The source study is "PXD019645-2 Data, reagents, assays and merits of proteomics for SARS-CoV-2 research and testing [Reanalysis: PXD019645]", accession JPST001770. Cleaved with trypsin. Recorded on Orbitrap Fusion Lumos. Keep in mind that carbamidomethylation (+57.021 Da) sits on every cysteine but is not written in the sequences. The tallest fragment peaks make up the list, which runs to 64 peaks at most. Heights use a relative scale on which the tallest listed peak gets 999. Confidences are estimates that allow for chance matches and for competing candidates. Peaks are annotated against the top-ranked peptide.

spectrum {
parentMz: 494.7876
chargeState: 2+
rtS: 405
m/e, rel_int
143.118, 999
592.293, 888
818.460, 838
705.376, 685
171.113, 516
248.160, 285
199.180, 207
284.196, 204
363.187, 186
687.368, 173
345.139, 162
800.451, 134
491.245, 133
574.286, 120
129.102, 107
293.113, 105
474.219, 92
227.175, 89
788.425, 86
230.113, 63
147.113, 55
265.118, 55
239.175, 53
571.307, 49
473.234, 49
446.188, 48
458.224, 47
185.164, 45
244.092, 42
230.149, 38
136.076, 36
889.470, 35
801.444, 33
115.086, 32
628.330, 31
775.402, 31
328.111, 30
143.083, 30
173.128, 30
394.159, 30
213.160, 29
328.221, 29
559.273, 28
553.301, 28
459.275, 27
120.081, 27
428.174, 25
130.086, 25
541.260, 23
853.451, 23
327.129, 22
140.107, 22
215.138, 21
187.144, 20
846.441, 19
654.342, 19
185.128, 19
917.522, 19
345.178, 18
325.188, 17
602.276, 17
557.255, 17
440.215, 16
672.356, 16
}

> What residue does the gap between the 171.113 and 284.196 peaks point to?
For a gap of 113.083, the match is leucine or isoleucine (L/I), with residue mass 113.084.

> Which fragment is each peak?
129.102 = y1-H2O, 130.086 = y1-NH3, 143.118 = a2, 147.113 = y1, 171.113 = b2, 185.164 = internal VL-CO, 187.144 = internal LT-CO, 199.180 = internal LL-CO, 213.160 = internal VL, 215.138 = internal LT, 227.175 = internal LL, 230.113 = internal TQ, 230.149 = y2-H2O, 244.092 = internal QD, 248.160 = y2, 284.196 = b3, 327.129 = internal TQD-H2O, 328.221 = internal LLT, 345.139 = internal TQD, 345.178 = y3-H2O, 363.187 = y3, 446.188 = internal TQDT, 458.224 = internal LTQD, 473.234 = y4-H2O, 474.219 = y4-NH3, 491.245 = y4, 574.286 = y5-H2O, 592.293 = y5, 687.368 = y6-H2O, 705.376 = y6, 800.451 = y7-H2O, 818.460 = y7, 917.522 = y8

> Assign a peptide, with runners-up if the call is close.
AVLLTQDTK
Confidence: confident, 99%

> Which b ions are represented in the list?
b2 and b3.

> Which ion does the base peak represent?
It is a2 at m/z 143.118: the first 2 residues (AV), charge 1+, minus CO.

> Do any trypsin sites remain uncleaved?
No.

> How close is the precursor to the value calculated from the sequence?
By calculation the m/z is 494.7873, which means an error of +0.6 ppm.